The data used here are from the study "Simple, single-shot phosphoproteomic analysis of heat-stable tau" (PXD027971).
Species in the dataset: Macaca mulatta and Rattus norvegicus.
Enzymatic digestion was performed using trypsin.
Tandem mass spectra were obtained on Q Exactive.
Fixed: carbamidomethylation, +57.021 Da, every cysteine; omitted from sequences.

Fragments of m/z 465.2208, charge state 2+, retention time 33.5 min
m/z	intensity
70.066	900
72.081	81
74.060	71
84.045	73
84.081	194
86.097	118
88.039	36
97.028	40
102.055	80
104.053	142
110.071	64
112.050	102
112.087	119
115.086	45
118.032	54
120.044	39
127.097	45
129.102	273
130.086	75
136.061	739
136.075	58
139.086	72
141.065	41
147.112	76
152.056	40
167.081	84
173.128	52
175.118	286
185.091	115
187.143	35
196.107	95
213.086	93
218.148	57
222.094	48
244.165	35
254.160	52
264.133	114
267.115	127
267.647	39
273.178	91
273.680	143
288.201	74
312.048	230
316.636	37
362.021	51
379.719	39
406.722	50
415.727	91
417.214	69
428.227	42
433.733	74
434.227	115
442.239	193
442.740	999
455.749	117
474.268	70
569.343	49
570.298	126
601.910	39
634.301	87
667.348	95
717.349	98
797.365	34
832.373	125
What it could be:
1) PDNEGELR - 0.70
2) another sequence or form - 0.30
Labelled peaks: 70.066 -> immonium P; 84.045 -> immonium E-H2O; 86.097 -> immonium L/I; 88.039 -> immonium D; 102.055 -> immonium E; 112.087 -> immonium R-NH3; 175.118 -> y1; 185.091 -> a2; 213.086 -> b2; 288.201 -> y2; 474.268 -> y4; 717.349 -> y6; 832.373 -> y7